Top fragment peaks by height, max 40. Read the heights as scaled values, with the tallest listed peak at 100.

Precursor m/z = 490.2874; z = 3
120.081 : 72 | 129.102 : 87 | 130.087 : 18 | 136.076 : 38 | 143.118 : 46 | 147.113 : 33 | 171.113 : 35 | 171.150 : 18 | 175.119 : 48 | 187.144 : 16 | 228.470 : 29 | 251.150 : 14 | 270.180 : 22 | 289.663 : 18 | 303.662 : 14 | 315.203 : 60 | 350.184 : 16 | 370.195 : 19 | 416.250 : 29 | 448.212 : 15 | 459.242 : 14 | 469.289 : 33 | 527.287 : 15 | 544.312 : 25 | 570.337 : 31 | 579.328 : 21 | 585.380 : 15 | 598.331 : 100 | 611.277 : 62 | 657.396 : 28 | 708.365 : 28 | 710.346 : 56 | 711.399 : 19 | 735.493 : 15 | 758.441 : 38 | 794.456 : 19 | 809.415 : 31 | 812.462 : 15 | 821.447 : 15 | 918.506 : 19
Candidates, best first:
1. LRAQELTLQTPAK: confident
Modifications: none
Share of listed intensity explained: 43%
Backbone bonds with an ion: 8 of 12
From protein: Lysine-specific demethylase 4D (KDM4D, Q6B0I6)
Species: Homo sapiens
Neutral mass: 1467.840 Da
Stretches of unproven order: L1-Q4, P11-A12
Assignments:
* 129.102 = y1-H2O
* 130.087 = y1-NH3
* 147.113 = y1
* 315.203 = y3
* 416.250 = y4
* 469.289 = b4
* 527.287 = y5-NH3
* 544.312 = y5
* 570.337 = a5
* 598.331 = b5
* 657.396 = y6
* 758.441 = y7
* 794.456 = b7-H2O
* 812.462 = b7

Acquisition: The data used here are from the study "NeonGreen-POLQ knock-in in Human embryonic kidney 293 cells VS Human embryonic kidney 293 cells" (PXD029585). Taxon: Homo sapiens. Sample conditions: strain: HEK-293T; material: nuclear extract; extract: mNeonGreen-Trap immunoprecipitation. The enzyme used for digestion was trypsin. Acquisition details: instrument Orbitrap Exploris 480, fragmentation HCD.